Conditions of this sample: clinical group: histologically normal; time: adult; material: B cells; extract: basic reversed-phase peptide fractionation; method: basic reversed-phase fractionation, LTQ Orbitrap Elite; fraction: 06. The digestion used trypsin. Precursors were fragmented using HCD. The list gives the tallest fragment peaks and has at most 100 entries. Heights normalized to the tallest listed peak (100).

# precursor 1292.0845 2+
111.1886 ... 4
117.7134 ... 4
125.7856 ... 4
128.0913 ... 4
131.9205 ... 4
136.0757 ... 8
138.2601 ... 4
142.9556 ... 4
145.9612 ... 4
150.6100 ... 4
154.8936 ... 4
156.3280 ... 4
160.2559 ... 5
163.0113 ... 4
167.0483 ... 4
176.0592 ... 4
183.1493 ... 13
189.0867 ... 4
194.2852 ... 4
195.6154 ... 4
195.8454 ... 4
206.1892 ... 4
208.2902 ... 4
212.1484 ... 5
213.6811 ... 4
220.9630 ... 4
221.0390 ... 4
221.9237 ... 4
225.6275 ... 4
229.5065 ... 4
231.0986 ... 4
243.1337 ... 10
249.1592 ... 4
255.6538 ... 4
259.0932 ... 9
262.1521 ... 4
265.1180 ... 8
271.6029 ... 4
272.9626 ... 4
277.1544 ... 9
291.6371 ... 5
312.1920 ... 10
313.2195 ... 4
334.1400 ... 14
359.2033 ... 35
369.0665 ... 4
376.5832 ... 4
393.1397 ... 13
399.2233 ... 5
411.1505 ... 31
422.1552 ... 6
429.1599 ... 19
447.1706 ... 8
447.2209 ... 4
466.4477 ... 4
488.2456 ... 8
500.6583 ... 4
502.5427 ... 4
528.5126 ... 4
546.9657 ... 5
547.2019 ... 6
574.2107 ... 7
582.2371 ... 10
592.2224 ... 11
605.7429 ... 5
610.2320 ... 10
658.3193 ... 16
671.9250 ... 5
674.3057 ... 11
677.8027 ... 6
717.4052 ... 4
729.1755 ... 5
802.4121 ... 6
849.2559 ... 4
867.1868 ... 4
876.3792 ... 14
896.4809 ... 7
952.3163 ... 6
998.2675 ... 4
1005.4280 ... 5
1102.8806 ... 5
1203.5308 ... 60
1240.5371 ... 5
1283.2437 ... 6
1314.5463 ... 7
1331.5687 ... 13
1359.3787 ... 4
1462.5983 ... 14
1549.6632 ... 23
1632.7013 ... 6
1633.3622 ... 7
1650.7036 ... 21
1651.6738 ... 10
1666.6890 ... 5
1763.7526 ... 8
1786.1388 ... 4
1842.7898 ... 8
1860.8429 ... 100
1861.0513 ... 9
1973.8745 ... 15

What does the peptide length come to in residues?
The peptide is 23 residues long.

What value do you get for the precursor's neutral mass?
M = (m/z − 1.00728) × 2 = 2582.154 Da.

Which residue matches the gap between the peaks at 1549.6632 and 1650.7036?
A difference of 101.0404 is observed; it matches threonine (T), residue mass 101.0477.

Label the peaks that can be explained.
y2 +SR 262.1521, y3 +P 359.2033, y4 +E 488.2456, y6 +GE 674.3057, y8 +AM 876.3792, y9 +E 1005.4280, y11 +PT 1203.5308, y12 +Q 1331.5687, y14 +SM 1549.6632, y15 +T 1650.7036, y17 +PL 1860.8429, b2 +EE 259.0932, b4 +ST 447.1706, b5 +Y 610.2320, y12-NH3 1314.5463, y15-H2O 1632.7013, b4-H2O 429.1599, b5-H2O 592.2224, a2 231.0986, a5 582.2371, int. ST 189.0867, int. YL-CO 249.1592, int. TY 265.1180, int. YL 277.1544, int. PLT 312.1920, int. PLTS 399.2233, int. PLTSMQ 658.3193, imm Y 136.0757

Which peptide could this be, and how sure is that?
- EESTYLPLTSMQPTEAMGEEPSR - almost certain, 99%

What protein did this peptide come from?
Intercellular adhesion molecule 3 (ICAM3, P32942), residues 523 to 545.